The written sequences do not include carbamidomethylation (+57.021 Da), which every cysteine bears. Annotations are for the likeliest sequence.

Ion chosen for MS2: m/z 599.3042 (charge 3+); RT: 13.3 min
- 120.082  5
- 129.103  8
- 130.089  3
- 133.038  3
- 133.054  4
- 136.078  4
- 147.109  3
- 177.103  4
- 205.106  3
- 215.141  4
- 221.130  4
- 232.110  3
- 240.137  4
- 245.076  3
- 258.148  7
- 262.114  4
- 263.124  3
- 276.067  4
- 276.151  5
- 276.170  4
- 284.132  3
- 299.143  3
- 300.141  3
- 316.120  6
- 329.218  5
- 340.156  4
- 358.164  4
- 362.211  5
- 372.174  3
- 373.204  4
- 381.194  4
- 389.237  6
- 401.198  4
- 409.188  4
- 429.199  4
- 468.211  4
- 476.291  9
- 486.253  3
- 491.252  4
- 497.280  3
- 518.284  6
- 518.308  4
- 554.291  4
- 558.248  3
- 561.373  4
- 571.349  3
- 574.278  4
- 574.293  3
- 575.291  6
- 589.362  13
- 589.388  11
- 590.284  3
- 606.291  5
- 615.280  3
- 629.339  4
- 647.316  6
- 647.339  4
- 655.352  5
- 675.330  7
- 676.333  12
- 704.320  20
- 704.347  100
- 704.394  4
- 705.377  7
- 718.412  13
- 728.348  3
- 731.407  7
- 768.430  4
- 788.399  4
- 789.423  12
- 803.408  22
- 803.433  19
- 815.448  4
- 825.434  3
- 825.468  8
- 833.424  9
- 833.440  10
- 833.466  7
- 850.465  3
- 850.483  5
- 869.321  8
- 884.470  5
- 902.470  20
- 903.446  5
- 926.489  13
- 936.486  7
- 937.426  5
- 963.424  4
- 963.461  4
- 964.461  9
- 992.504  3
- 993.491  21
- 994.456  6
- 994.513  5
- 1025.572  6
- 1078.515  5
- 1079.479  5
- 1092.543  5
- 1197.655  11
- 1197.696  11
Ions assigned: 276.151 is y2 +EK, 389.237 is y3 +I, 518.284 is y4 +E, 647.316 is y5 +E, 704.347 is y6 +G, 803.408 is y7 +V, 963.461 is y8 +C, 329.218 is b3 +KVT, 476.291 is b4 +F, 589.362 is b5 +L, 718.412 is b6 +E, 833.440 is b7 +D, 1092.543 is b9 +CV, 575.291 is b10++ +G, 704.320 is b12++ +EE, 129.103 is y1-H2O, 258.148 is y2-H2O, 571.349 is b5-H2O, 561.373 is a5, 372.174 is int(EEI), 429.199 is int(GEEI), 491.252 is int(TFLE), 120.082 is F immonium
Candidates:
  KVTFLEDCVGEEIEK [firm]
Precursor mass error: +11.0 ppm | Explained intensity: 38% | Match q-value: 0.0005 | From protein: Phosphoglycerate kinase (A0A0K0EBE3) | Location: 93-107 | Taxon: Strongyloides stercoralis | Order taken from the database: K1-T3, E14-K15

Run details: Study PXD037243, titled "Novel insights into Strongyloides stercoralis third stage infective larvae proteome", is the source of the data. The specimen is from Strongyloides stercoralis. Conditions of this sample: material: infective third-stage larvae (iL3); time: 3 days agar plate culture; extract: RapiGest SF in TEAB lysate, tryptic digest. Enzyme used for proteolysis: trypsin. The instrument in this experiment was TripleTOF 5600.